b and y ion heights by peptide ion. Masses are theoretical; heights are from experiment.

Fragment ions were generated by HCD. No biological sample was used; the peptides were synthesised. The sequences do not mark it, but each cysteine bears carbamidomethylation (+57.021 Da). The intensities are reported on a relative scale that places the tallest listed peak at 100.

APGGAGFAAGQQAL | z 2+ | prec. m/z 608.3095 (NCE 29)
132.102 36 y1
169.097 5 b2
203.139 53 y2
226.119 2 b3
283.140 16 b4
331.198 11 y3
354.177 11 b5
411.199 8 b6
516.278 2 y5
558.267 34 b7
587.315 2 y6
629.304 65 b8
658.352 2 y7
700.341 100 b9
757.363 28 b10
885.421 54 b11
1013.480 26 b12
1084.517 9 b13

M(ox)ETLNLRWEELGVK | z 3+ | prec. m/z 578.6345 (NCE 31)
147.113 33 y1
246.181 6 y2
277.085 18 b2
303.203 11 y3
378.133 5 b3
416.287 15 y4
508.780 12 y8^2+
565.322 16 y9^2+
595.287 2 b9^2+
622.343 47 y10^2+
659.808 3 b10^2+
674.372 6 y6
678.885 50 y11^2+
729.409 100 y12^2+
744.861 1 b12^2+
793.930 37 y13^2+
860.451 8 y7
1243.679 1 y10

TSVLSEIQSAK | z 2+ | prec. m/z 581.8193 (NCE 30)
147.113 6 y1
189.087 37 b2
218.150 3 y2
288.155 41 b3
305.182 15 y3
338.187 1 y6^2+
381.703 1 y7^2+
401.239 9 b4
433.241 12 y4
438.245 5 y8^2+
487.779 5 y9^2+
488.271 4 b5
531.295 1 y10^2+
546.325 16 y5
617.314 1 b6
675.367 20 y6
730.398 1 b7
762.399 100 y7
858.457 2 b8
875.483 83 y8
974.552 25 y9
1061.584 4 y10

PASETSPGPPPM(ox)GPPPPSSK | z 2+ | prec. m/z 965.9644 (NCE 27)
147.113 3 y1
169.097 8 b2
234.145 5 y2
256.129 13 b3
321.177 1 y3
385.172 25 b4
418.230 15 y4
486.219 20 b5
515.282 23 y5
554.279 2 y11^2+
573.251 63 b6
602.805 11 y12^2+
612.335 24 y6
631.316 1 y13^2+
670.304 6 b7
679.842 39 y14^2+
723.358 12 y15^2+
727.326 22 b8
766.409 16 y8
773.882 1 y16^2+
824.378 7 b9
838.403 1 y17^2+
881.919 5 y18^2+
913.445 2 y9
917.438 1 y19^2+
921.431 3 b10
1010.498 8 y10
1107.550 15 y11
1165.519 6 b12
1204.603 34 y12
1222.541 9 b13
1261.625 12 y13
1319.594 5 b14
1358.677 100 y14
1416.646 4 b15
1445.709 16 y15
1546.757 8 y16

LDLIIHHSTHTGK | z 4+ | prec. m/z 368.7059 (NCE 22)
147.113 4 y1
204.134 4 y2
221.624 3 y4^2+
229.118 36 b2
302.151 4 y8^3+
305.182 9 y3
315.664 3 y6^2+
339.846 8 y9^3+
342.202 8 b3
377.540 14 y10^3+
384.193 16 y7^2+
415.235 29 y11^3+
442.241 6 y4
452.723 44 y8^2+
453.577 33 y12^3+
455.286 1 b4
509.265 81 y9^2+
543.289 2 y5
565.807 100 y10^2+
622.349 2 y11^2+
630.321 11 y6
767.379 23 y7
904.438 3 y8

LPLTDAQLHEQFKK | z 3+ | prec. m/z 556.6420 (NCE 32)
147.113 21 y1
211.144 40 b2
275.208 8 y2
324.228 2 b3
408.722 6 y6^2+
422.276 5 y3
425.276 1 b4
465.264 2 y7^2+
495.274 1 b9^2+
540.303 2 b5
550.335 6 y4
559.796 1 b10^2+
564.812 21 y9^2+
611.340 1 b6
622.325 19 y10^2+
623.825 1 b11^2+
672.849 100 y11^2+
679.377 13 y5
697.359 1 b12^2+
729.391 68 y12^2+
739.398 4 b7
761.407 1 b13^2+
777.917 34 y13^2+
816.436 20 y6
929.520 12 y7
1057.579 4 y8
1118.584 1 b10
1128.616 4 y9
1243.643 4 y10
1344.691 3 y11
1457.775 1 y12

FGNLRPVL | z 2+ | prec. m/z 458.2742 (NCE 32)
132.102 23 y1
205.097 23 b2
231.170 4 y2
319.140 10 b3
328.223 15 y3
343.193 6 b6^2+
484.324 27 y4
588.325 10 b5
597.408 39 y5
711.451 45 y6
768.473 100 y7
784.446 9 b7